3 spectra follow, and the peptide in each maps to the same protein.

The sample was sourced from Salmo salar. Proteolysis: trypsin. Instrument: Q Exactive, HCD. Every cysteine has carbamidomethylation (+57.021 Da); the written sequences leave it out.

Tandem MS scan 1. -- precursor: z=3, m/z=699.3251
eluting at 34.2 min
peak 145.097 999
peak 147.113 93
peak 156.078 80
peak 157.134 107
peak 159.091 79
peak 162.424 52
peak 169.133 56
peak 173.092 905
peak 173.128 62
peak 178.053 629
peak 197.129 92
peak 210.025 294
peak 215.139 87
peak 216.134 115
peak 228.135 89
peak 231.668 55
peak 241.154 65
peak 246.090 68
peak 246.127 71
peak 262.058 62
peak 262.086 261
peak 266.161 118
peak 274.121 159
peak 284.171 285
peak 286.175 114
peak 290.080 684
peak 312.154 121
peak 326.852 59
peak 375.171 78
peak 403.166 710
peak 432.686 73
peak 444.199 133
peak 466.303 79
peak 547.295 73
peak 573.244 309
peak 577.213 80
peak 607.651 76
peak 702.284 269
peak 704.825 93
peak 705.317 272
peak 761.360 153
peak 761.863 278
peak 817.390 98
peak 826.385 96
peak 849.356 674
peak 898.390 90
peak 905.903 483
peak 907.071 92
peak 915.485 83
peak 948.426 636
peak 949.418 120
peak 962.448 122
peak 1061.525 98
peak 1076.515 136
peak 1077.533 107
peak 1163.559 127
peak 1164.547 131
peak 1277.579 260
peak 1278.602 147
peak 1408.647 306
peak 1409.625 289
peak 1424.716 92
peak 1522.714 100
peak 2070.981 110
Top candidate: TAICEIMNSKVFEECHK
Confidence: almost certain, 99%
Annotated peaks: a2 = 145.097; y1 = 147.113; b2 = 173.092; int(SK) = 216.134; int(MN) = 246.090; int(IC-CO) = 246.127; int(CE-CO) = 262.086; y2-H2O = 266.161; int(IC) = 274.121; y2 = 284.171; b3 = 286.175; int(CE) = 290.080; int(ICE) = 403.166; y3 = 444.199; y4 = 573.244; y5 = 702.284; y11^2+ = 704.825; y12^2+ = 761.360; y12^2+ isotope = 761.863; y6 = 849.356; b15-NH3^2+ = 898.390; y14^2+ = 905.903; y7 = 948.426; y15^2+ = 962.448; y8 = 1076.515; y9 = 1163.559; y10 = 1277.579; y11 = 1408.647

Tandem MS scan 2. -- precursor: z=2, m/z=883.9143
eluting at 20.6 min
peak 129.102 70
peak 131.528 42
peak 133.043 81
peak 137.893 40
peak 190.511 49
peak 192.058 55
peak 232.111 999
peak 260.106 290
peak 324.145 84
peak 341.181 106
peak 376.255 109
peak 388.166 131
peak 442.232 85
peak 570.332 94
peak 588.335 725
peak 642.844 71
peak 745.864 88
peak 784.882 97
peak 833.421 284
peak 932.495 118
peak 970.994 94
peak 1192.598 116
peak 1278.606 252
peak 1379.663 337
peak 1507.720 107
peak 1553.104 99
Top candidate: CVQTSCVVNMPDKTK
Confidence: almost certain, 99%
Annotated peaks: y1-H2O = 129.102; a1 = 133.043; a2 = 232.111; b2 = 260.106; int(PDK) = 341.181; y3 = 376.255; b3 = 388.166; int(PDKT) = 442.232; y5-H2O = 570.332; y5 = 588.335; y13-NH3^2+ = 745.864; y7 = 833.421; y8 = 932.495; y11 = 1278.606; y12 = 1379.663; y13 = 1507.720

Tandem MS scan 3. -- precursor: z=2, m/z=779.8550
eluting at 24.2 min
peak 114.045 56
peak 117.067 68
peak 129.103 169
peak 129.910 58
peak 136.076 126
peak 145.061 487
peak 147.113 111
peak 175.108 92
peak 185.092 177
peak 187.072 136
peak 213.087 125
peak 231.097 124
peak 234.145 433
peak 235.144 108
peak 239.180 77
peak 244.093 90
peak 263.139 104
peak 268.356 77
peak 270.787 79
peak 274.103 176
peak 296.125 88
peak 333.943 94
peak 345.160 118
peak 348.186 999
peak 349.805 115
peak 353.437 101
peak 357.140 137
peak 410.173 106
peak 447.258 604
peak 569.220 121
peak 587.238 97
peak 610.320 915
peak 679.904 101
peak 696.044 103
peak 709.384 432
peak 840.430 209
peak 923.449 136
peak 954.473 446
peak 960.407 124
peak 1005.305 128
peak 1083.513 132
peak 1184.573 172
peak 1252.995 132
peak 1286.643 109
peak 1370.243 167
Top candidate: SGETTENMVYVNSK
Confidence: almost certain, 99%
Annotated peaks: a2 = 117.067; y1-H2O = 129.103; immonium Y = 136.076; b2 = 145.061; y1 = 147.113; int(GE) = 187.072; int(ET-H2O) = 213.087; int(ET) = 231.097; y2 = 234.145; int(VY-CO) = 235.144; int(EN) = 244.093; int(VY) = 263.139; b3 = 274.103; int(NMV) = 345.160; y3 = 348.186; b4-H2O = 357.140; y4 = 447.258; b6-H2O = 587.238; y5 = 610.320; y6 = 709.384; y7 = 840.430; y8 = 954.473; y9 = 1083.513; y10 = 1184.573

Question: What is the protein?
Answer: Intestinal mucin-like protein (LOC106591145, A0ABM3CIE7).

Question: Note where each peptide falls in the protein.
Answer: SGETTENMVYVNSK (385-398), TAICEIMNSKVFEECHK (506-522), CVQTSCVVNMPDKTK (808-822).

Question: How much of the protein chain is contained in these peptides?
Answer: Of the 994 residues in the protein, the peptides cover 46, or 5%.